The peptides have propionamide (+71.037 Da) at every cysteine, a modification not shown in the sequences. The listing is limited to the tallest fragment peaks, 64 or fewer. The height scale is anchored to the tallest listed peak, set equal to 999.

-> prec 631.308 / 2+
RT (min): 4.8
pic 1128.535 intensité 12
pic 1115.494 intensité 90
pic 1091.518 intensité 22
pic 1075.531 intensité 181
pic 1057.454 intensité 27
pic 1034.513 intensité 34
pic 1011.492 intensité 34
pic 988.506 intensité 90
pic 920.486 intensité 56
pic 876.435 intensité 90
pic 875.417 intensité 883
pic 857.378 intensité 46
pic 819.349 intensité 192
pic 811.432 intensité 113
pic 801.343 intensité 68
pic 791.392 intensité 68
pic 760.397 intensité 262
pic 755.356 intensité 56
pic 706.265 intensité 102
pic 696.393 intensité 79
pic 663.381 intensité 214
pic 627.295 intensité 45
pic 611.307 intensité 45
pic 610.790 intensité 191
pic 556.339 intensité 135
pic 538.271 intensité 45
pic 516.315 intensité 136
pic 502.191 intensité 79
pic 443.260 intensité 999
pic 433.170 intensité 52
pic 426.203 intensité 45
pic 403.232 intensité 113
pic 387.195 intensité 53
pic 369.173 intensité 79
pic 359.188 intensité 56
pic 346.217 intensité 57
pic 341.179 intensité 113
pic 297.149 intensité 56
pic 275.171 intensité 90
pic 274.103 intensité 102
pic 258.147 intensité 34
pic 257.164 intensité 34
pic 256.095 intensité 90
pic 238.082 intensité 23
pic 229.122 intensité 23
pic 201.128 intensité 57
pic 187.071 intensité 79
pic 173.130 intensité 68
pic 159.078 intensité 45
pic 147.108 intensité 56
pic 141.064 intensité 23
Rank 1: GESIDGM(+15.99)IPAQK 0.99
Modified residues: oxidation on M7
Elemental formula: C52H88N14O20S
Calculated mass: 1260.6020 Da
Intensity explained: 64%
Cleavages seen: 8 of 11
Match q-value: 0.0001
Protein: creatine kinase (ckmb, A0A8C4FDU7)
Residues: 374-385
Interpreted peaks: 275.171 -> y2+, 443.260 -> y4+, 556.339 -> y5+, 760.397 -> y7+, 875.417 -> y8+, 988.506 -> y9+, 1075.531 -> y10+, 538.271 -> y10++, 187.071 -> b2+, 274.103 -> b3+, 706.265 -> b7+, 819.349 -> b8+, 1115.494 -> b11+, 258.147 -> y2-NH3+, 256.095 -> b3-H2O+, 369.173 -> b4-H2O+, 755.356 -> b8-CH4SO+, 801.343 -> b8-H2O+, 159.078 -> a2+, 433.170 -> internal-IDGM(+15.99)

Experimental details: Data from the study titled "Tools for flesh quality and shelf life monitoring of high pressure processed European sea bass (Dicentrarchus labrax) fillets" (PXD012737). The sample was sourced from Dicentrarchus labrax. Cleaved with trypsin. Data were collected on TripleTOF 5600.